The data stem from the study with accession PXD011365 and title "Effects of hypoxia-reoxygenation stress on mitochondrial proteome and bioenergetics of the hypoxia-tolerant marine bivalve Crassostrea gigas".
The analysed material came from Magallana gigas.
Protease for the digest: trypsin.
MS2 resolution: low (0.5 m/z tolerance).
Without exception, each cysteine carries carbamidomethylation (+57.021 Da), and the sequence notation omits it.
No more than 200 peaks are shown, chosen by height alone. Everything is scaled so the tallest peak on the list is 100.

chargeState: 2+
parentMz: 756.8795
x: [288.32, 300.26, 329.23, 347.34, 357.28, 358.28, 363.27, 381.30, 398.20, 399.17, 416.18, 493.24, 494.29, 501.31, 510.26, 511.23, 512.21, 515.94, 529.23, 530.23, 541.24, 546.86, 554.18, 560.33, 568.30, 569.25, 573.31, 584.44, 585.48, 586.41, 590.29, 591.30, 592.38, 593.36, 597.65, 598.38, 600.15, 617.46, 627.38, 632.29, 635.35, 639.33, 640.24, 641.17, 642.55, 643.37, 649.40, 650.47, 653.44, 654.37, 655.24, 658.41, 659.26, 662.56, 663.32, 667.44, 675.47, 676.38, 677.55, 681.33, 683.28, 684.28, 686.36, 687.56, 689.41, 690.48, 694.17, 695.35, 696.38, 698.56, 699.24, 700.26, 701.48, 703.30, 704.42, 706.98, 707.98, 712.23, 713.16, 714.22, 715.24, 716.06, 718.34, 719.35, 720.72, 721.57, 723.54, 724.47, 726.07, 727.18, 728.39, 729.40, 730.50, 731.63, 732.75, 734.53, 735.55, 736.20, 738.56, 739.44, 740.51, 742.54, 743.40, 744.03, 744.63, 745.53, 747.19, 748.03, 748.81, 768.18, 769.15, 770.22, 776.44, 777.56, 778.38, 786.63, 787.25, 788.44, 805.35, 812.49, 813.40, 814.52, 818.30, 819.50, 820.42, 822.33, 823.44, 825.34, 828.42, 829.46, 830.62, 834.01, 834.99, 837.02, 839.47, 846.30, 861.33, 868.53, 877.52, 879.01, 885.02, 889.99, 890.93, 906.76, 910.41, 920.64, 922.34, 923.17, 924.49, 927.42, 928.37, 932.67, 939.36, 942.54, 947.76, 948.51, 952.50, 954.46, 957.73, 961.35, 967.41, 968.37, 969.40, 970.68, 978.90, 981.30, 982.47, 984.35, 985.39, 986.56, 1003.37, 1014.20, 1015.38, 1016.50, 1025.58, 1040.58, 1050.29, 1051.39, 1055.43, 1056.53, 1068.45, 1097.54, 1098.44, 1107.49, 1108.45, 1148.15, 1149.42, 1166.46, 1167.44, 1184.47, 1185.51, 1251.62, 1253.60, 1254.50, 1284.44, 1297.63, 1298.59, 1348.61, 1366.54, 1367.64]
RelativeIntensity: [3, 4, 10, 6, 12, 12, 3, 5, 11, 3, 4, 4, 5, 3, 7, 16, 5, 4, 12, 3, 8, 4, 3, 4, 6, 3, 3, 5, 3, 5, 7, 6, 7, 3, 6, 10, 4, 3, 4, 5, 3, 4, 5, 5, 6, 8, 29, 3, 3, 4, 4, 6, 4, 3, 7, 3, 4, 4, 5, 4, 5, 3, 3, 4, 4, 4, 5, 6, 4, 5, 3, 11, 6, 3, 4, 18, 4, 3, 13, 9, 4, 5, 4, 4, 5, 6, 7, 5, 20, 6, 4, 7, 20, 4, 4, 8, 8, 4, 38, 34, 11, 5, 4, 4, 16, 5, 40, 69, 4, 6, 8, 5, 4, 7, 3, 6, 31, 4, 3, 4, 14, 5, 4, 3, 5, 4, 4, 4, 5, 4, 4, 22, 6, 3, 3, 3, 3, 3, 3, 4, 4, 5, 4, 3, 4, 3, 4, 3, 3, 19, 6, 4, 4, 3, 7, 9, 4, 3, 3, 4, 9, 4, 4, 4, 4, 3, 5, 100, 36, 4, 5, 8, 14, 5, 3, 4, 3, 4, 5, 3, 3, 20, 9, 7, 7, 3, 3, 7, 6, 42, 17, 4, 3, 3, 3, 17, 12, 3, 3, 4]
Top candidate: SQLSLGNSSEYSLK, 0.99
Modified residues: none
Chemical formula: C64H105N17O25
Calculated mass: 1511.7468 Da
Share of listed intensity explained: 38%
Bond coverage: 12 of 13
Ion assignments: 329.23 = b3 or y3-H2O; 398.20 = b4-H2O; 416.18 = b4; 510.26 = y4; 511.23 = b5-H2O; 529.23 = b5; 530.23 = b5+i; 568.30 = b6-H2O; 639.33 = y5; 649.40 = y12²⁺; 700.26 = b7; 713.16 = y13²⁺; 726.07 = y6; 727.18 = y6+i; 748.03 = precursor-H2O²⁺; 787.25 = b8; 788.44 = b8+i; 813.40 = y7; 814.52 = y7+i; 927.42 = y8; 928.37 = y8+i; 967.41 = y9-NH3; 968.37 = y9-NH3+i; 984.35 = y9; 985.39 = y9+i; 1003.37 = b10; 1097.54 = y10; 1098.44 = y10+i; 1184.47 = y11; 1185.51 = y11+i; 1253.60 = b12; 1254.50 = b12+i; 1297.63 = y12; 1298.59 = y12+i; 1366.54 = b13